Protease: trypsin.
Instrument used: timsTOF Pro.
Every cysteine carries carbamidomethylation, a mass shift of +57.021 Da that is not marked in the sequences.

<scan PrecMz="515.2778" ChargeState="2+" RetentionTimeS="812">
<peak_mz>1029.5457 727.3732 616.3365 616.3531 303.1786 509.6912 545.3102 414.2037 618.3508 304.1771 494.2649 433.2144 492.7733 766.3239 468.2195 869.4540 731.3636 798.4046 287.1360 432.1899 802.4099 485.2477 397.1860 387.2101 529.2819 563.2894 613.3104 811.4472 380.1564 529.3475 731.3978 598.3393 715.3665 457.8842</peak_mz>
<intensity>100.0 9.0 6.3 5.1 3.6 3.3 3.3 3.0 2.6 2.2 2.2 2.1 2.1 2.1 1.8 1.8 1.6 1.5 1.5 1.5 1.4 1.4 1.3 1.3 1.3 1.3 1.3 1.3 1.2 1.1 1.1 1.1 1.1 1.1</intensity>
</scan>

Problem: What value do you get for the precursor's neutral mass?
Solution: It is 1028.541 Da, since (m/z − 1.00728) × 2 gives that value.

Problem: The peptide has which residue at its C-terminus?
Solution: Arginine, R.

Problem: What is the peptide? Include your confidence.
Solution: ARADALEQR
Match probability: 99%

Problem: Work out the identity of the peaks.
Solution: y2 = 303.1786 | b4-NH3 = 397.1860 | b4 = 414.2037 | b5-NH3 = 468.2195 | b5 = 485.2477 | y4 = 545.3102 | b6 = 598.3393 | y5 = 616.3365 | b7 = 727.3732 | y6 = 731.3636 | y7 = 802.4099 | precursor = 1029.5457

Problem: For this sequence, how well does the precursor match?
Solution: Against the calculated m/z of 515.2754, the error is +4.6 ppm.

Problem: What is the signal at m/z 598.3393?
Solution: m/z 598.3393 is b6: the first 6 residues (ARADAL), charge 1+.